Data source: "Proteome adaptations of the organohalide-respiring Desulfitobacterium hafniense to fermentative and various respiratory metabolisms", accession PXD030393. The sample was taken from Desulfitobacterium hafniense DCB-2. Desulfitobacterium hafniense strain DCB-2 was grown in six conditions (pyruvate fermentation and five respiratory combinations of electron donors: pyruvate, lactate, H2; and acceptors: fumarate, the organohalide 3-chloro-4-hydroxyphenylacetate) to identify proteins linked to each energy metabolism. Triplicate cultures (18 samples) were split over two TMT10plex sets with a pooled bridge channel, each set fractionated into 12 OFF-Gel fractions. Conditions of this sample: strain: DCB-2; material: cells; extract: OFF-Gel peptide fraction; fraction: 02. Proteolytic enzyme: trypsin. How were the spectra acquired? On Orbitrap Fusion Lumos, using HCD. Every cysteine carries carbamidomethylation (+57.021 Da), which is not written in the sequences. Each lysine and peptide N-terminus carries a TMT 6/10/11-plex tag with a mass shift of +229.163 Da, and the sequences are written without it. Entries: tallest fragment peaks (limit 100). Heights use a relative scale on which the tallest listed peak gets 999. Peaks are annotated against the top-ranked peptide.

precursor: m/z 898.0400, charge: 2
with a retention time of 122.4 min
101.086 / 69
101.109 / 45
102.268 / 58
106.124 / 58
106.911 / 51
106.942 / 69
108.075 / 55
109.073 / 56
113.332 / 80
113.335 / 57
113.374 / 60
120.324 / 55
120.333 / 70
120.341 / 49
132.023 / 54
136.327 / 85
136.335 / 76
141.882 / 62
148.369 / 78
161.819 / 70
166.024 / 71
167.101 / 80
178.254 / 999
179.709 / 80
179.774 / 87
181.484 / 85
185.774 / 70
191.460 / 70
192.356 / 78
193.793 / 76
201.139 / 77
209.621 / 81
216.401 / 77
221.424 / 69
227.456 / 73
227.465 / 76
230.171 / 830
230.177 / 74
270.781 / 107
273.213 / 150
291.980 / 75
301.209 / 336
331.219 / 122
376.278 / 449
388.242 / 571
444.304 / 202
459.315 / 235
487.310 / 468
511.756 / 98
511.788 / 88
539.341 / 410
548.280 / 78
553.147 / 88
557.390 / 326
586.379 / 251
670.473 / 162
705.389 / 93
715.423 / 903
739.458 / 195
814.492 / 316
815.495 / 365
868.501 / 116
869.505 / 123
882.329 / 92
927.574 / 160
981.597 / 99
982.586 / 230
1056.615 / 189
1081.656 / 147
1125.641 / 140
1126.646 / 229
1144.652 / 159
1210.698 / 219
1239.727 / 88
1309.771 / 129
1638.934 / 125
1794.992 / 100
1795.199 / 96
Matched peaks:
| m/z | ion |
|---|---|
| 376.28 | y1 |
| 539.34 | y2 |
| 739.46 | y4 |
| 868.50 | y5 |
| 301.21 | b1 |
| 388.24 | b2 |
| 487.31 | b3 |
| 586.38 | b4 |
| 715.42 | b5 |
| 814.49 | b6 |
| 927.57 | b7 |
| 1056.62 | b8 |
| 1125.64 | b9-H2O |
| 273.21 | a1 |
| 459.32 | a3 |
| 230.17 | intact tag |
| 869.51 | y5 iso1 |
Possible identities:
- ASVVQ(deam)VLESIYK (firm)
Molecular formula: C77[13C]8H141N15[15N]2O24
Precursor error: +6.1 ppm
Explained intensity: 46%
Cleavages seen: 10 of 11
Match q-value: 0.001
Organism: Desulfitobacterium hafniense
Order not shown by the fragments: S9-I10